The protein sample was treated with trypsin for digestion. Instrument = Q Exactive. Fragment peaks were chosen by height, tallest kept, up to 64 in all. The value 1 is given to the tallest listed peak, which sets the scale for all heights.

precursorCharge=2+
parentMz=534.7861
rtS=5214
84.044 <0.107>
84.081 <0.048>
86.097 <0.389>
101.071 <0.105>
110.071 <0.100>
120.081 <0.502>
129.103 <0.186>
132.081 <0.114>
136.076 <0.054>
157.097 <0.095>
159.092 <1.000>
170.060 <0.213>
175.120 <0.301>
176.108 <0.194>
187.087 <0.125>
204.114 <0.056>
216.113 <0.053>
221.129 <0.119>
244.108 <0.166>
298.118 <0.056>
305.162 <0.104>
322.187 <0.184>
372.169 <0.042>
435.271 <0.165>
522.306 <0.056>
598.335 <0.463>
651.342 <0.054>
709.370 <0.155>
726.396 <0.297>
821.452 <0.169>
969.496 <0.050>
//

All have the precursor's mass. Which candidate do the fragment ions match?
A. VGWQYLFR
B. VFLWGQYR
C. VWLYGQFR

Option A, VGWQYLFR. Matched b and y ions per candidate: 7 for A, 2 for B and 3 for C.

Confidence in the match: confident, 99%
Assignments:
- 159.092: W immonium
- 120.081: F immonium
- 598.335: y4
- 86.097: L/I immonium
- 175.120: y1
- 726.396: y5
- 129.103: a2
- 322.187: y2
- 244.108: internal GW
- 435.271: y3
- 709.370: y5-NH3
- 84.044: Q-NH3 immonium
- 101.071: Q immonium
- 305.162: y2-NH3
- 157.097: b2
- 136.076: Y immonium
- 216.113: internal GW-CO
- 969.496: y7
- 372.169: internal GWQ